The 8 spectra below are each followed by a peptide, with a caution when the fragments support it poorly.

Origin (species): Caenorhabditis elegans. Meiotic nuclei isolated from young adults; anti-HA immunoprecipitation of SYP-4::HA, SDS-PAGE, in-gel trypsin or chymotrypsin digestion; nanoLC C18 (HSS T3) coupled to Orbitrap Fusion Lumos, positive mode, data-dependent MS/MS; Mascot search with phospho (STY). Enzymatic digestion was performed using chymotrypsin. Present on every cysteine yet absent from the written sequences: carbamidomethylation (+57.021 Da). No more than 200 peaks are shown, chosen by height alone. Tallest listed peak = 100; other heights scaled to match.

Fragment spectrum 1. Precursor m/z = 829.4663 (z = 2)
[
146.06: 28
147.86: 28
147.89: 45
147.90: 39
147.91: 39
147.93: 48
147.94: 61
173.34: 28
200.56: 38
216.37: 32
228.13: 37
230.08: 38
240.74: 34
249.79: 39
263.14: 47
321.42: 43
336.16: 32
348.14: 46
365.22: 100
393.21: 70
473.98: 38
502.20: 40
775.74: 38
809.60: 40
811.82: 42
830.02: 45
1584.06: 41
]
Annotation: -
Ranked matches: unassigned

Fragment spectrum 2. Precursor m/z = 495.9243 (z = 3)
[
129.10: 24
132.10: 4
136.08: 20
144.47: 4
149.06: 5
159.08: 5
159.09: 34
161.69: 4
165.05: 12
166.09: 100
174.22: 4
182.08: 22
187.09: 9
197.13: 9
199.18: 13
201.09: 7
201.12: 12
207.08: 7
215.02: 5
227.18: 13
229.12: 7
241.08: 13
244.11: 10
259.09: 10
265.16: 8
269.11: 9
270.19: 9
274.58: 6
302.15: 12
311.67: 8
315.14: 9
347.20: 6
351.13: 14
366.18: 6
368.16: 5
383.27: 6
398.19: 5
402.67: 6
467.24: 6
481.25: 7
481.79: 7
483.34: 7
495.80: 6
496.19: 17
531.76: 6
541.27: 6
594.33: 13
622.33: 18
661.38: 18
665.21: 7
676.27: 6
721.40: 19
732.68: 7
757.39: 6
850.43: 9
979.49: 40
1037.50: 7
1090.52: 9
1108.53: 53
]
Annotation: y1 +F 166.09, y2 +V 265.16, b6 622.33, b6²⁺ 311.67, b7 +V 721.40, b9 +EE 979.49, b10 +E 1108.53, b9-H2O²⁺ 481.25, b10-H2O 1090.52, a6 594.33, internal DHL 366.18
Ranked matches:
  AGKDHLVEEEIVF - almost certain
Chemical formula: C67H104N16O22
Mass error: -0.0 ppm
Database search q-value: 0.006
Residues whose order the peaks leave open: A1-L6

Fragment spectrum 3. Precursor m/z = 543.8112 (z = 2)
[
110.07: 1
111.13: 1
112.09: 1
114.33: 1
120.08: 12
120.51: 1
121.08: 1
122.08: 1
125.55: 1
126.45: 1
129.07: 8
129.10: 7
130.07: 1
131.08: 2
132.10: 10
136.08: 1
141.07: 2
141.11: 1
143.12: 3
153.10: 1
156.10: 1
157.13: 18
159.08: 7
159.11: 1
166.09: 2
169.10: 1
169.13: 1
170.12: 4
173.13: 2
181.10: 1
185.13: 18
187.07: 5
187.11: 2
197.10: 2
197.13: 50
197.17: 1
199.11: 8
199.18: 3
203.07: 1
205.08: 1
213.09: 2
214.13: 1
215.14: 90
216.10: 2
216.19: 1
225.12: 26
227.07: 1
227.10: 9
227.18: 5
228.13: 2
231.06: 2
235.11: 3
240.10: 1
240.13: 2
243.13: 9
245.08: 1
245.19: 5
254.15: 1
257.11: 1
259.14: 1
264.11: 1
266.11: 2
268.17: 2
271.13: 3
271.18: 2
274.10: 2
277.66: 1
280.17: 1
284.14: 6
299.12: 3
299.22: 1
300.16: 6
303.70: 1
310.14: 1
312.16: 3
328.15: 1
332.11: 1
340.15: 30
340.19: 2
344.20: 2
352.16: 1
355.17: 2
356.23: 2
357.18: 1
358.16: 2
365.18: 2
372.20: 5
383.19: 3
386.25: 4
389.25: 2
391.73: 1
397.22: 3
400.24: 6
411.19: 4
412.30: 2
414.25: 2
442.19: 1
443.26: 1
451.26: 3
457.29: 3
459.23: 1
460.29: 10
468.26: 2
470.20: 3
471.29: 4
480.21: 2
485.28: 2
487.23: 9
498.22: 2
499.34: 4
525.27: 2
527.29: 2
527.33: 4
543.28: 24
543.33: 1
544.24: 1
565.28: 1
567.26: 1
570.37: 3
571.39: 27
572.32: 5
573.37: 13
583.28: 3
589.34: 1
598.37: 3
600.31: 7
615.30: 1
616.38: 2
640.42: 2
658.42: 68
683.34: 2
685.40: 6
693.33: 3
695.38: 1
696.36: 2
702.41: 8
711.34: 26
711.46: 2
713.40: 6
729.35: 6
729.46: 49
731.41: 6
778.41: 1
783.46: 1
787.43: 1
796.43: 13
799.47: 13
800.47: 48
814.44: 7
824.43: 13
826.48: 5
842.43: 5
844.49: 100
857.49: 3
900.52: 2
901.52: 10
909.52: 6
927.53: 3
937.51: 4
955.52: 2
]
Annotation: y1 +L 132.10, y2 +I 245.19, y5 +GRI 571.39, y6 +S 658.42, y7 +A 729.46, y8 +D 844.49, b2 +EI 243.13, b3 +D 358.16, b7 729.35, b7²⁺ 365.18, b8 +I 842.43, b9 +I 955.52, y2-H2O 227.18, y6-H2O 640.42, y7-H2O 711.46, y7-H2O²⁺ 356.23, y8-H2O 826.48, b2-H2O 225.12, b3-H2O 340.15, b4-H2O 411.19, b5-H2O 498.22, b7-H2O 711.34, b8-H2O 824.43, b9-H2O 937.51, a2 215.14, a8 814.44, a9 927.53, internal AS-CO 131.08, internal AS-H2O 141.07, internal AS 159.08, internal DA 187.07, internal GR 214.13, internal ASG 216.10, internal DAS 274.10, internal IDA 300.16, internal ASGR 372.20, internal SGRI 414.25, Imm-R-NH3 112.09
Ranked matches:
  EIDASGRIIL - almost certain
Chemical formula: C47H83N13O16
Mass error: -0.2 ppm
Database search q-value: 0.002
Residues whose order the peaks leave open: E1-I2, G6-R7

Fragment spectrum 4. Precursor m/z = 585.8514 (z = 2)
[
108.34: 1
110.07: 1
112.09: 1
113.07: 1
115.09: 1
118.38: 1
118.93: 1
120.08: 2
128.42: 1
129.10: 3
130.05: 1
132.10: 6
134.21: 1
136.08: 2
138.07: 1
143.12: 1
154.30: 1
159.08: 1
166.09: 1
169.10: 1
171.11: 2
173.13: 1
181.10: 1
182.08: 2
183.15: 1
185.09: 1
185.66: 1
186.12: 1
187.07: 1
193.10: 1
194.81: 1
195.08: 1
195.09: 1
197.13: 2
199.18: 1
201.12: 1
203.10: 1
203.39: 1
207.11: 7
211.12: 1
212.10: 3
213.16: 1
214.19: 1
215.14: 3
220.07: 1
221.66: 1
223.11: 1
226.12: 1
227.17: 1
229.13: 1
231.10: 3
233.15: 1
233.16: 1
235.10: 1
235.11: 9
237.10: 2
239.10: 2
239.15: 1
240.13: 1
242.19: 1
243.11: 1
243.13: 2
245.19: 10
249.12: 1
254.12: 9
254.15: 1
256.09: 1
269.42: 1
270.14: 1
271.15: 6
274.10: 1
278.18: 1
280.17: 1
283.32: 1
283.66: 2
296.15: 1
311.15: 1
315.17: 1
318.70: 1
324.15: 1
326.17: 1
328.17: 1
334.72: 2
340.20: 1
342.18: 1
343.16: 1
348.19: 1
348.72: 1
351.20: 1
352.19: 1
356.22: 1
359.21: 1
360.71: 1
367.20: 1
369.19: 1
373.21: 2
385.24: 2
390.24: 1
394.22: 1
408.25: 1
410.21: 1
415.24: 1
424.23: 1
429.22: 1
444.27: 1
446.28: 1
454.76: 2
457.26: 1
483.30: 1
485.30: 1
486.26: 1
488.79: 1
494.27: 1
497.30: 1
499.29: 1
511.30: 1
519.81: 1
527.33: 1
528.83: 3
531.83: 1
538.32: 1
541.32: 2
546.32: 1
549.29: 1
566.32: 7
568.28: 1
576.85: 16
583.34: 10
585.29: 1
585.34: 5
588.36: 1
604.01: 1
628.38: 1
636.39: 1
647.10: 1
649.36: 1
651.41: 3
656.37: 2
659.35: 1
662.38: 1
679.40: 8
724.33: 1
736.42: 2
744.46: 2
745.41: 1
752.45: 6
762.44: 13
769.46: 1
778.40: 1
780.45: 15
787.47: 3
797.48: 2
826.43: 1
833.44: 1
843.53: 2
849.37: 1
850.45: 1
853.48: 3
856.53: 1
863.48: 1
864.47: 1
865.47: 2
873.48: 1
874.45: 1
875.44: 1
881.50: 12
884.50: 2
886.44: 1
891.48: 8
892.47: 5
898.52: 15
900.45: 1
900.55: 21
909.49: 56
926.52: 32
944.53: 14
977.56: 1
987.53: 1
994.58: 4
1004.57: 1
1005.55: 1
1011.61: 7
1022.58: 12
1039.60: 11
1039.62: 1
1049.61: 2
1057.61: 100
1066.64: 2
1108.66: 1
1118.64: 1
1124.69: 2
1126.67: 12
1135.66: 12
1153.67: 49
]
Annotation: y1 +L 132.10, y2 +L 245.19, y5 +LTE 588.36, y6 +R 744.46, y7 +V 843.53, y8 +G 900.55, y9²⁺ +R 528.83, b2 +NR 271.15, b3 +G 328.17, b5 +VR 583.34, b6²⁺ +L 348.72, b7 +T 797.48, b8 +E 926.52, b9 +L 1039.60, y2-H2O 227.17, y3-H2O 356.22, y4-H2O 457.26, y9-NH3 1039.62, b2-NH3 254.12, b3-NH3 311.15, b4-NH3 410.21, b5-NH3 566.32, b5-NH3²⁺ 283.66, b6-NH3 679.40, b6-NH3²⁺ 340.20, b7-NH3 780.45, b7-H2O²⁺ 390.24, b8-NH3 909.49, b8-H2O²⁺ 454.76, b9-NH3 1022.58, b9-H2O²⁺ 511.30, a8 898.52, a9 1011.61, precursor-H2O²⁺ 576.85, internal LT-H2O 197.13, internal TE-CO 203.10, internal LT 215.14, internal TE 231.10, internal EL 243.13, Imm-R-NH3 112.09
Ranked matches:
  NRGVRLTELL - almost certain
Chemical formula: C50H91N17O15
Mass error: +0.2 ppm
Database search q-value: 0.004
Residues whose order the peaks leave open: none

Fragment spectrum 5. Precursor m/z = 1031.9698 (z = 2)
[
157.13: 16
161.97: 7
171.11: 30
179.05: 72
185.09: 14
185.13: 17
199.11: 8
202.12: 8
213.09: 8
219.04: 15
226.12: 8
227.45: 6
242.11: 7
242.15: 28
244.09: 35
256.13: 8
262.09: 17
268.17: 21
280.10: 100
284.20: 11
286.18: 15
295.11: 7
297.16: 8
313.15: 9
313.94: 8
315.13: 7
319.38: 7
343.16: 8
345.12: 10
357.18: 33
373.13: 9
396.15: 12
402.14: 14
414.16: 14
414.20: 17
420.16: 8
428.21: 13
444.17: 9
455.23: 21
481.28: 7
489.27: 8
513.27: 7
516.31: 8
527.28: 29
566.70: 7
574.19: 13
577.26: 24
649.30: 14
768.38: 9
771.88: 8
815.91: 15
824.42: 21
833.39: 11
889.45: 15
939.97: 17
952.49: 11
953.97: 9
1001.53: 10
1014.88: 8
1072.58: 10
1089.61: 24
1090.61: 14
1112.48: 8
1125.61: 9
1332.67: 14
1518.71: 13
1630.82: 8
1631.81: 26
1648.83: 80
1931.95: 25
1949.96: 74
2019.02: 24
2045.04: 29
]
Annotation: -
Ranked matches: not identified

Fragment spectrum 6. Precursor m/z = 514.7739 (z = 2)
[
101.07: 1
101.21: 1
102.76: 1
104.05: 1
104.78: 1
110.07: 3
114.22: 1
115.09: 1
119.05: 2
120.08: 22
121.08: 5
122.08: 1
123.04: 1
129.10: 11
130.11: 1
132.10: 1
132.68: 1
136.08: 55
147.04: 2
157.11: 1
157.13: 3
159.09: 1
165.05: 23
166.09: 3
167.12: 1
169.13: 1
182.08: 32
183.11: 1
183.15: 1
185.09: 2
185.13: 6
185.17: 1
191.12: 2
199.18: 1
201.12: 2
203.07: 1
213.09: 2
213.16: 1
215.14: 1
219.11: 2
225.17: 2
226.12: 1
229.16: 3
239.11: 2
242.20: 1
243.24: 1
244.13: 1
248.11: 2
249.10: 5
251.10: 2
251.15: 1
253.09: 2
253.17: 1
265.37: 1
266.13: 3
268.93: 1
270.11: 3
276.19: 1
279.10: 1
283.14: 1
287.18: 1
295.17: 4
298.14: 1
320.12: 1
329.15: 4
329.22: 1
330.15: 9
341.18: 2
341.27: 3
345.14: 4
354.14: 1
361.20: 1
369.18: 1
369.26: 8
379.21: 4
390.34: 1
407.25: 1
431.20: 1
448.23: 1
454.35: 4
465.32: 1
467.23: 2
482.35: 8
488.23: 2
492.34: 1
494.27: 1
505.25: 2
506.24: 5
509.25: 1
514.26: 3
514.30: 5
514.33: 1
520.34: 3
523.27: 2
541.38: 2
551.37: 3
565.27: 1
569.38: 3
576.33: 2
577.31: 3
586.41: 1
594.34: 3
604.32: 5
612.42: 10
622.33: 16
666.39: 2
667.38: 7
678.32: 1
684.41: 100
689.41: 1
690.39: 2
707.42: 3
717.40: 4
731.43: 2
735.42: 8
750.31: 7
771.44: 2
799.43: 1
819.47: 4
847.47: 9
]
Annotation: y1 +Y 182.08, y2 +Y 345.14, b3 +RLV 369.26, b4 +I 482.35, b5 +S 569.38, b6 +D 684.41, b7 +Y 847.47, b2-NH3 253.17, b4-NH3 465.32, b5-H2O 551.37, b5-H2O²⁺ 276.19, b6-H2O 666.39, b6-NH3 667.38, a2 242.20, a3 341.27, a4 454.35, a5 541.38, a7 819.47, internal IS-H2O 183.11, internal LV-CO 185.17, internal IS 201.12, internal SD 203.07, internal LV 213.16, internal DY-CO 251.10, internal DY 279.10, Imm-Y 136.08
Ranked matches:
  RLVISDYY - highly likely
Chemical formula: C48H73N11O14
Mass error: -0.6 ppm
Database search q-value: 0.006
Residues whose order the peaks leave open: R1-V3

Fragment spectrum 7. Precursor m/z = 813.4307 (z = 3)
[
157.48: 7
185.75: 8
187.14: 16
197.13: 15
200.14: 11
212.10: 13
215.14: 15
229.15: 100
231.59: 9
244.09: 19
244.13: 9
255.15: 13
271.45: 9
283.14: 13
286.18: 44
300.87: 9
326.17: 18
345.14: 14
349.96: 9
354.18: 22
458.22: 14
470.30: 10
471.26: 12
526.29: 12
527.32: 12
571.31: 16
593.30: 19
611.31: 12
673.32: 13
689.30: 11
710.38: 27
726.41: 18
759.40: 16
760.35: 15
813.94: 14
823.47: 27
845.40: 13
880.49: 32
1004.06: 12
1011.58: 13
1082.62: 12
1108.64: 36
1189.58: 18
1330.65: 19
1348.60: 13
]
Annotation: y2 +PL 229.15, y3 +G 286.18, y11 1011.58, y12 +P 1108.64, b2 +LT 215.14, b4 +EN 458.22, b5 +L 571.31, b13 1330.65, b2-H2O 197.13, b3-H2O 326.17, a2 187.14, internal PGG 212.10, internal APGG 283.14, internal TEN 345.14, internal PGGAA 354.18, internal KEVL 470.30
Ranked matches:
  LTENLSSDKAEAAPGGAAKEVLGPL - highly likely
Chemical formula: C105H176N28O38
Mass error: +0.1 ppm
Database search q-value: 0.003
Residues whose order the peaks leave open: L1-T2, E3-N4, S6-A13, G15-L22, P24-L25

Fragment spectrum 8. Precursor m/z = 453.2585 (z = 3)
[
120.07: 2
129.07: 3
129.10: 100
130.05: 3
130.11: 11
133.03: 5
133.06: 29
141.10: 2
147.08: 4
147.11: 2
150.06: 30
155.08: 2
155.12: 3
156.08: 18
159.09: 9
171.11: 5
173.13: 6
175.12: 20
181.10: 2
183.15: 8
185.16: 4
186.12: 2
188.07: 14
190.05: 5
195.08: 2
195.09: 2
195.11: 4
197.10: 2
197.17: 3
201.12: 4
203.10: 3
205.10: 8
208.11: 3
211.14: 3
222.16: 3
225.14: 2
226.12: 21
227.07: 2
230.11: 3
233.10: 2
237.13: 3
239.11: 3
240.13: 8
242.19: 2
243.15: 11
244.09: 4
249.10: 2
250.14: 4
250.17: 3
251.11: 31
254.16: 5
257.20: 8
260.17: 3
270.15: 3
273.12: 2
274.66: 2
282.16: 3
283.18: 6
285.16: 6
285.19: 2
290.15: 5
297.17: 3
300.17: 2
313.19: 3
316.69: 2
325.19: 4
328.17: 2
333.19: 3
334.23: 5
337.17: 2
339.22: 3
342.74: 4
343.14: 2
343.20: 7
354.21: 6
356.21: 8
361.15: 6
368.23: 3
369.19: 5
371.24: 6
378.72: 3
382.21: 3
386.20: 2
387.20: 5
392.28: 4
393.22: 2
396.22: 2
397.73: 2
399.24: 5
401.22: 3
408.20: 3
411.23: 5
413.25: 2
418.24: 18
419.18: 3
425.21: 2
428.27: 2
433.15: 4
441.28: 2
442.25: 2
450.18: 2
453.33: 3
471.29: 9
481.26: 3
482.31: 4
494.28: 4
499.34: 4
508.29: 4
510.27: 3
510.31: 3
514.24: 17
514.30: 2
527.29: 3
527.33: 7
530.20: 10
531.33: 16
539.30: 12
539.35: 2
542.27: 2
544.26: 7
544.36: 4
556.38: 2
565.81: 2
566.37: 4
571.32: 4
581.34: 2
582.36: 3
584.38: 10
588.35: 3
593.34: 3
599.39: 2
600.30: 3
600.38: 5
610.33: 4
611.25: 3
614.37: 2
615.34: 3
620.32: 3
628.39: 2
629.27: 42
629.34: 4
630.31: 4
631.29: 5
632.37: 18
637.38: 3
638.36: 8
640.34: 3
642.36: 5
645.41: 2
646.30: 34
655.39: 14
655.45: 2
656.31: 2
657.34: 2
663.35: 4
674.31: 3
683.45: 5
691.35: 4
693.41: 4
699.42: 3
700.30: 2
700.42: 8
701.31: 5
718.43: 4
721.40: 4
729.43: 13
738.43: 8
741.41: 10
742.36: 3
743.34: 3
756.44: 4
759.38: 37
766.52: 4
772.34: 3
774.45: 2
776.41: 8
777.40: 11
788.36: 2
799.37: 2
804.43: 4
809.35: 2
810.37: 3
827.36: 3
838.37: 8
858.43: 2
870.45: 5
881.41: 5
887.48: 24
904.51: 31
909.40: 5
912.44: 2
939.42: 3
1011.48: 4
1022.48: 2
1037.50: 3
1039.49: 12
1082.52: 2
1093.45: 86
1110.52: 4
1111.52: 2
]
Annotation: -
Ranked matches: unassigned